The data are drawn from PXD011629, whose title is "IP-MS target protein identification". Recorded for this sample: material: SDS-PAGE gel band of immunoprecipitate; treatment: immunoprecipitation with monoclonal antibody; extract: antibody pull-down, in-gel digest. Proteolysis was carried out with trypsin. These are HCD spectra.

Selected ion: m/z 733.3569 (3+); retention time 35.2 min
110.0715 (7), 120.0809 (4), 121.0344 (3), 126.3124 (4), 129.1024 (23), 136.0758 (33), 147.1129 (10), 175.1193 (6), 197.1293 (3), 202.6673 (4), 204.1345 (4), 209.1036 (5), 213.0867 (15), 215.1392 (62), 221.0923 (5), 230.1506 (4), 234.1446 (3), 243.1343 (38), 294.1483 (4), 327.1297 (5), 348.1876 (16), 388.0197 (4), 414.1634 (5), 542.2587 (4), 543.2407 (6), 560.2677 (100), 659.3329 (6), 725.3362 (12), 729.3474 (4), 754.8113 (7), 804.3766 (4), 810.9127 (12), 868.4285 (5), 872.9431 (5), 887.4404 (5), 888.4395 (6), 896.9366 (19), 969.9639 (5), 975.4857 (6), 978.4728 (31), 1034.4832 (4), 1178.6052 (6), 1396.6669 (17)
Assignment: LEYGDNAEKYKDLVPDNSK (99%)
Modified residues: none
Elemental formula: C96H148N24O35
Precursor error: -2.3 ppm
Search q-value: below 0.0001
From protein: RNA transcription, translation and transport factor protein (RTRAF, Q9Y224)
Taxon: Homo sapiens
Fragment matches: [(147.1129, "y1"), (234.1446, "y2"), (348.1876, "y3"), (560.2677, "y5"), (659.3329, "y6"), (887.4404, "y8"), (1178.6052, "y10"), (810.9127, "y14(2+)"), (896.9366, "y16(2+)"), (978.4728, "y17(2+)"), (243.1343, "b2"), (868.4285, "b15(2+)"), (129.1024, "y1-18"), (542.2587, "y5-18"), (543.2407, "y5-17"), (969.9639, "y17-17(2+)"), (1034.4832, "y18-17(2+)"), (215.1392, "a2"), (197.1293, "int(VP)"), (213.0867, "int(PD)"), (221.0923, "int(YG)"), (327.1297, "int(PDN)"), (414.1634, "int(PDNS)"), (136.0758, "imm. Y"), (888.4395, "y8 M+1")]